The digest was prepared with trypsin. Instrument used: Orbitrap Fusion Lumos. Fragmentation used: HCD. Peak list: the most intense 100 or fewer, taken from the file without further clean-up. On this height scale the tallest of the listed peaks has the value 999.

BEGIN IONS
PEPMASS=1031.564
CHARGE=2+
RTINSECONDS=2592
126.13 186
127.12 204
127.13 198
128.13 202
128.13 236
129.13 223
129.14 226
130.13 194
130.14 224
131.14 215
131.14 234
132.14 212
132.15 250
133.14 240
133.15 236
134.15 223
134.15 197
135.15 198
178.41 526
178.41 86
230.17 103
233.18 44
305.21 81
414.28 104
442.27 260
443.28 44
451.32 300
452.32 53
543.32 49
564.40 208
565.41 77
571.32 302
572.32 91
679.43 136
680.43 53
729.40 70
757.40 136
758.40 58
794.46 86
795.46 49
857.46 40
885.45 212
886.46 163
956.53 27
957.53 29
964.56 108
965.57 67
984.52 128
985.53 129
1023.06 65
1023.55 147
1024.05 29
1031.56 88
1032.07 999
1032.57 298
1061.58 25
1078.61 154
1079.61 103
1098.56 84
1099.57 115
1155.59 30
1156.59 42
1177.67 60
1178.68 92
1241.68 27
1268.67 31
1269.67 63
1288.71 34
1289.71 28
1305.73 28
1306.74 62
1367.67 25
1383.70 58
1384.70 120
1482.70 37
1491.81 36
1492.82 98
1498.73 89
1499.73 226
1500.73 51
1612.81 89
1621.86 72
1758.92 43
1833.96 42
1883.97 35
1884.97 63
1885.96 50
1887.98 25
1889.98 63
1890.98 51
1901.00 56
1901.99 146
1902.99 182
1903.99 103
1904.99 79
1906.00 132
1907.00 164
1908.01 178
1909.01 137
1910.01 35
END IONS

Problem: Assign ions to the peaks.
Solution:
ion	m/z
reporter ion	126.13
reporter ion	127.12
reporter ion	127.13
reporter ion	128.13
reporter ion	128.13
reporter ion	129.13
reporter ion	129.14
reporter ion	130.13
reporter ion	130.14
reporter ion	131.14
reporter ion	131.14
reporter ion	132.14
reporter ion	132.15
reporter ion	133.14
reporter ion	133.15
reporter ion	134.15
reporter ion	134.15
reporter ion	135.15
intact tag	305.21
a_1	414.28
b_1	442.27
b_1 isotope	443.28
y_1	451.32
y_1 isotope	452.32
a_2	543.32
y_2	564.40
y_2 isotope	565.41
b_2	571.32
b_2 isotope	572.32
y_3	679.43
y_3 isotope	680.43
a_3	729.40
b_3	757.40
b_3 isotope	758.40
y_4	794.46
y_4 isotope	795.46
a_4	857.46
b_4	885.45
b_4 isotope	886.46
a_5	956.53
a_5 isotope	957.53
y_6	964.56
y_6 isotope	965.57
b_5	984.52
b_5 isotope	985.53
precursor-NH3^2+	1023.06
precursor-NH3^2+ isotope	1023.55
precursor-NH3^2+ 2nd isotope	1024.05
precursor^2+	1031.56
y_7-NH3	1061.58
y_7	1078.61
y_7 isotope	1079.61
b_6	1098.56
b_6 isotope	1099.57
b_7	1155.59
b_7 isotope	1156.59
y_8	1177.67
b_8	1268.67
y_9-NH3	1288.71
y_9-NH3 isotope	1289.71
y_9	1305.73
b_9	1383.70
y_10	1491.81
b_10	1498.73

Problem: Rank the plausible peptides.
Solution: {"(tmtpro)-HEWQVNGLDDIK(tmtpro)": 0.99}

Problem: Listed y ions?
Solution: y1, y2, y3, y4, y6, y7, y8, y9 and y10.

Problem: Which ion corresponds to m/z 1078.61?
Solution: The identity of the m/z 1078.61 peak is y_7: the last 7 residues (NGLDDIK), charge 1+.